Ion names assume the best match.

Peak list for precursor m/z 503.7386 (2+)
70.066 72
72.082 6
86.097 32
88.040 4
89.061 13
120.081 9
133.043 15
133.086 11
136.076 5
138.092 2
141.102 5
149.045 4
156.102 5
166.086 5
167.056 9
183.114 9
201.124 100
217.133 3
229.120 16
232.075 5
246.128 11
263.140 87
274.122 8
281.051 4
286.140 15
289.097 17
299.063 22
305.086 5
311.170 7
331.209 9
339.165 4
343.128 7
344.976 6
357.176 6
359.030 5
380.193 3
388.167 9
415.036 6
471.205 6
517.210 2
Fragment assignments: 166.086 = y1, 263.140 = y2, 229.120 = b2, 286.140 = b3, 357.176 = b4, 517.210 = b5, 339.165 = b4-H2O, 88.040 = a1, 201.124 = a2, 232.075 = internal-AC(cam), 246.128 = internal-C(cam)L-CO, 274.122 = internal-C(cam)L, 289.097 = internal-GAC(cam), 388.167 = internal-C(cam)LN, 70.066 = imm. P, 86.097 = imm. L/I, 120.081 = imm. F, 133.043 = imm. C(cam)
Peptide call: DLGAC(cam)LNPF (prob. 99%)
Formula: C44H67N11O14S | Precursor mass error: +3.7 ppm | Share of listed intensity explained: 74% | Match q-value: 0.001 | Species: Sordaria macrospora | Neutral mass: 1005.463 Da | Termini: one end was not made by the enzyme

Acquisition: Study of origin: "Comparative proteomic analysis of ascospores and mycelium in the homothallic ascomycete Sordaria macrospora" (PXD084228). Species of origin: Sordaria macrospora. Recorded for this sample: genotype: wild type; medium: SWG medium. Proteolysis: trypsin. Peptides were fragmented with HCD and the spectra were recorded on Q Exactive HF.